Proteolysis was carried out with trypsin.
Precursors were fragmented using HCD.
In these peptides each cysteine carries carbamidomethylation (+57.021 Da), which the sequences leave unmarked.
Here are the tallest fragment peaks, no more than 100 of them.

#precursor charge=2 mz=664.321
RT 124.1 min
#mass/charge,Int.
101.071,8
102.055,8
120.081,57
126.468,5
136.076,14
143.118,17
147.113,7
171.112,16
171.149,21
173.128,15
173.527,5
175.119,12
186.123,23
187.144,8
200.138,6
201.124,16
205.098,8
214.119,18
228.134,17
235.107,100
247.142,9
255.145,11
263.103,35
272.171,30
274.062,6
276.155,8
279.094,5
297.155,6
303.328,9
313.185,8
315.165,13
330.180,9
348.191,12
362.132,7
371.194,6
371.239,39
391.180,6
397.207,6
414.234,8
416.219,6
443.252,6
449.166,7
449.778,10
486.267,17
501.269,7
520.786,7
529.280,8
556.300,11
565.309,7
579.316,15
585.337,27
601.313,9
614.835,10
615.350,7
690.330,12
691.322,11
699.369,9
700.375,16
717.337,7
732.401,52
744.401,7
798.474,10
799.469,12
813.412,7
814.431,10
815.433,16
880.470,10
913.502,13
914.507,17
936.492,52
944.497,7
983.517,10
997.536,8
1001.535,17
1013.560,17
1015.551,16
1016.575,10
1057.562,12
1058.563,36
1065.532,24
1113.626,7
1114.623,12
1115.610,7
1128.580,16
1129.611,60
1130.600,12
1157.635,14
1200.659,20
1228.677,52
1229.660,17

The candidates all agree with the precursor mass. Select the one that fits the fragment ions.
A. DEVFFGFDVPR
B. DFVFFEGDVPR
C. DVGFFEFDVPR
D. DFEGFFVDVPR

The answer is D.

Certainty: high, 99%
Interpreted peaks: E immonium 102.055, F immonium 120.081, y1 175.119, a2 235.107, y2-NH3 255.145, b2 263.103, y2 272.171, y3 371.239, b4 449.166, y4 486.267, y5 585.337, y6 732.401, y8 936.492, y9 1065.532